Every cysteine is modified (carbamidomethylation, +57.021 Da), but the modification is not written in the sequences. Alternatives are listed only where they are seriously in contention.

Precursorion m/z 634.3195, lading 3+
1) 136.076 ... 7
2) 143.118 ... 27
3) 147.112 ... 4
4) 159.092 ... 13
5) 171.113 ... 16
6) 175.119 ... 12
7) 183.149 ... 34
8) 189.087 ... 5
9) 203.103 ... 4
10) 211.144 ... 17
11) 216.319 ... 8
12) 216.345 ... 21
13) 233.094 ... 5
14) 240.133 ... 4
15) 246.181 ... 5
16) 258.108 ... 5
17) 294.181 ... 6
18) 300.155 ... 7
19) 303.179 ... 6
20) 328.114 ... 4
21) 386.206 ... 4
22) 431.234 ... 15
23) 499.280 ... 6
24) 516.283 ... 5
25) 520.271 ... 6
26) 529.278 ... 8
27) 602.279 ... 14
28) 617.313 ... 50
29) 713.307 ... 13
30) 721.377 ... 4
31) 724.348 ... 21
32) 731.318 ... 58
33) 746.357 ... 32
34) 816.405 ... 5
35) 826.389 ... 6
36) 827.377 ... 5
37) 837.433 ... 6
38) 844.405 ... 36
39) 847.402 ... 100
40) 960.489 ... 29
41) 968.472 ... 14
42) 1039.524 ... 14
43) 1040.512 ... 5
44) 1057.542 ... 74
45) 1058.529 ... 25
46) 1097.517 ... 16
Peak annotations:
| m/z | ion |
|---|---|
| 175.119 | y1 |
| 303.179 | y2 |
| 431.234 | y3 |
| 617.313 | y4 |
| 746.357 | y5 |
| 847.402 | y6 |
| 960.489 | y7 |
| 1057.542 | y8 |
| 529.278 | y8++ |
| 602.279 | b5 |
| 731.318 | b6 |
| 844.405 | b7 |
| 1039.524 | y8-H2O |
| 1040.512 | y8-NH3 |
| 520.271 | y8-H2O++ |
| 328.114 | b3-H2O |
| 713.307 | b6-H2O |
| 826.389 | b7-H2O |
| 827.377 | b7-NH3 |
| 189.087 | a2 |
| 816.405 | a7 |
| 183.149 | IP-CO internal |
| 211.144 | IP internal |
| 258.108 | QE internal |
| 386.206 | EKQ internal |
| 159.092 | imm(W) |
Peptide: DTEKQEIPLTEWQQR (0.99)
Modified residues: none
Monoisotopic mass: 1899.9327 Da
Error: +2.1 ppm
Bonds covered: 10 of 14
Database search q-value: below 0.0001
Organism: Streptococcus mutans
Order not fixed by the main ion series: D1-Q5

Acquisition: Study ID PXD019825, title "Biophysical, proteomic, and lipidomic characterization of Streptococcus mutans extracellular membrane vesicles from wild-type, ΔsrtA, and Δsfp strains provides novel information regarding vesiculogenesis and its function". Source organism: Streptococcus mutans serotype C. Experimental condition: material: cytoplasmic membrane; medium: Terleckyj defined medium; genotype: srtA deletion. Protein cleavage by trypsin. Spectrometer: Q Exactive HF.